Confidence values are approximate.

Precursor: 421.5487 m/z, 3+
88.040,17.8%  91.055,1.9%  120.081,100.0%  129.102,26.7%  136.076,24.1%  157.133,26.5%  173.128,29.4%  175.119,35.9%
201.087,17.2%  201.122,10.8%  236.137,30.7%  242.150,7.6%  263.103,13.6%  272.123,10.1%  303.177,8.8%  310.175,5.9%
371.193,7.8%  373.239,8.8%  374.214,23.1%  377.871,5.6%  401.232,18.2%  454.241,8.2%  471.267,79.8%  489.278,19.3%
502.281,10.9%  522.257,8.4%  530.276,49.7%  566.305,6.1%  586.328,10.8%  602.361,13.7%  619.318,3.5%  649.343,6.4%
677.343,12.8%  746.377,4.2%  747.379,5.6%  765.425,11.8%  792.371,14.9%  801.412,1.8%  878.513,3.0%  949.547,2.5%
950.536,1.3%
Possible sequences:
#1 RMLEFDPAQR - confident
PTMs: none | Calculated mass: 1261.6237 Da | Intensity explained: 63% | Backbone bonds with an ion: 7 of 9 | Protein: Dual specificity protein kinase CLK3 (Clk3, O35492) | Residues: 451-460 | Taxon: Mus musculus
Peak assignments: 175.12 y1, 303.18 y2, 374.21 y3, 471.27 y4, 236.14 y4^2, 401.23 b3, 201.12 b3^2, 530.28 b4, 677.34 b5, 792.37 b6, 454.24 y4-NH3, 373.24 a3, 502.28 a4, 263.10 int(FD), 88.04 imm. D, 120.08 imm. F

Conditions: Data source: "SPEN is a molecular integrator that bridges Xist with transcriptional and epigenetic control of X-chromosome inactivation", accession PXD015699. The sample was taken from Mus musculus. Conditions of this sample: material: nuclear extract; extract: GFP-trap immunoprecipitate. The digesting enzyme was trypsin. Fragmentation was carried out by HCD, with Q Exactive HF-X as the instrument.